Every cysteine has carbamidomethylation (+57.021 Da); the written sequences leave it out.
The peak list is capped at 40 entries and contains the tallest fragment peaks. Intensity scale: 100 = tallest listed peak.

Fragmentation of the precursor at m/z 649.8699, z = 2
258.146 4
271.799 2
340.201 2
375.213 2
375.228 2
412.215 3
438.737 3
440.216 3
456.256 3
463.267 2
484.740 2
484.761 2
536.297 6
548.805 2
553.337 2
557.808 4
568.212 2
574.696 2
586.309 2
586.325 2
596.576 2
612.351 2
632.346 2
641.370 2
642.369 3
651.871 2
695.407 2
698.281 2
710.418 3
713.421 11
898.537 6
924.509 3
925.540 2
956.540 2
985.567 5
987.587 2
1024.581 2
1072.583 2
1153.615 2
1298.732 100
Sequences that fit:
1) ALESGKPAAVVEK, probability 90%
Modifications: none
Molecular formula: C57H99N15O19
Calculated monoisotopic mass: 1297.7242 Da
Precursor mass error: +0.8 ppm
Cleavages seen: 5 of 12
From protein: Elongation factor Ts (tsf, B8GWS2)
Residues: 225-237
Species: Caulobacter vibrioides
Precursor neutral mass: 1297.725 Da
Peptide ends: one end was not made by the enzyme
Order not shown by the fragments: A1-L2, G5-K6, P7-V10, V11-K13
Matched peaks: y2-H2O at 258.15, y3 at 375.23, b5-H2O at 440.22, y11-H2O(2+) at 548.81, y11(2+) at 557.81, b6 at 586.33, y7-H2O at 695.41, y7 at 713.42, y9 at 898.54, b10 at 924.51, y10 at 985.57, precursor at 1298.73

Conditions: The origin of the sample is Caulobacter vibrioides NA1000. Sample details: strain: NA1000; medium: PYE. Proteins were proteolysed with trypsin. Measured on timsTOF Pro.